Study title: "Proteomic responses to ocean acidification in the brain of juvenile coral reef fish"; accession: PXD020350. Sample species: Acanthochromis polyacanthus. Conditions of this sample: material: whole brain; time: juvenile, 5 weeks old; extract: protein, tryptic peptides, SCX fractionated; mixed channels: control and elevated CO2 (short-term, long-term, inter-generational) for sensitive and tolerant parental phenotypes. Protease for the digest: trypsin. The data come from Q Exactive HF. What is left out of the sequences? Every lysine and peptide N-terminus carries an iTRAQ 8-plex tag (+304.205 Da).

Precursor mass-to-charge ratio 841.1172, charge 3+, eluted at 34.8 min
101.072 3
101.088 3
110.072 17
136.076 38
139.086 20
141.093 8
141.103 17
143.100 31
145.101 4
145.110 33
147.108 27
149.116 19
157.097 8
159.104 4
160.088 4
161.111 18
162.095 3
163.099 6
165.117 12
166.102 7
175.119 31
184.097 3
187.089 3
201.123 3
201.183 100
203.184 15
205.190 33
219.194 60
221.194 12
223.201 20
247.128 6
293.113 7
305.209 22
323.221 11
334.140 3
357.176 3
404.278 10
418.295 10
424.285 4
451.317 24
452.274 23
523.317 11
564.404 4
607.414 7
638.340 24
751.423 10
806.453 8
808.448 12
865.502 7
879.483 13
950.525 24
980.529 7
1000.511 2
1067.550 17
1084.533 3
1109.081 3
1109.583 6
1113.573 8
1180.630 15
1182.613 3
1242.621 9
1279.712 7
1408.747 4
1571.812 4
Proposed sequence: FADLGAAYEVLSDEEKR
Match probability: 0.99
Not ruled out: n/a
Molecular formula: C98[13C]14H177N27[15N]2O36 | Mass error: -0.9 ppm | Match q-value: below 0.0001 | Neutral mass: 2520.330 Da
Fragment ions:
136.076 → immonium Y
175.119 → y1
638.340 → b3
950.525 → b7
452.274 → b1
305.209 → whole tag
1067.550 → y6
1180.630 → y7
879.483 → b6
808.448 → b5
523.317 → b2
751.423 → b4
1242.621 → b9
1113.573 → b8
607.414 → y2
1279.712 → y8
980.529 → y5
865.502 → y4
1571.812 → y10
1408.747 → y9
424.285 → a1
357.176 → internal ADLG